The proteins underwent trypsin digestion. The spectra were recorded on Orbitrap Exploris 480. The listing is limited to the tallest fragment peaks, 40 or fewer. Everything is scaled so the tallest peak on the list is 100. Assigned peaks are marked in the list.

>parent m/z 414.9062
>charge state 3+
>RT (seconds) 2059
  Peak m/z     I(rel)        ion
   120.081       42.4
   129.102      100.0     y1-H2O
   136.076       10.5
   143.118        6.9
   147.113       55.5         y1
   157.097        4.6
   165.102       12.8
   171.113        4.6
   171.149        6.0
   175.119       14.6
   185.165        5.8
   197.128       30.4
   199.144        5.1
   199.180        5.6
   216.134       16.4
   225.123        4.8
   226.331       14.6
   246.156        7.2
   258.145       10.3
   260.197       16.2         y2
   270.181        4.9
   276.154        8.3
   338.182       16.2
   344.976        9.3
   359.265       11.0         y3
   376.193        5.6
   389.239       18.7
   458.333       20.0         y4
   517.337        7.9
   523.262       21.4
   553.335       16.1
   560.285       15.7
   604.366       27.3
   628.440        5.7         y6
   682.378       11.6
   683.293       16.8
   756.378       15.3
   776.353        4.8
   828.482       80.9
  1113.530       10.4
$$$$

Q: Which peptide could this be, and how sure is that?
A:
1. NKDQEGIVVLK	confident

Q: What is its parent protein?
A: Intersectin-1 (Itsn1, Q9WVE9), residues 461 to 471.

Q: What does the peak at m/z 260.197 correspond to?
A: The signal at m/z 260.197 is annotated y2: the last 2 residues (LK), charge 1+.

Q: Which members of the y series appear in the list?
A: y1, y2, y3, y4 and y6.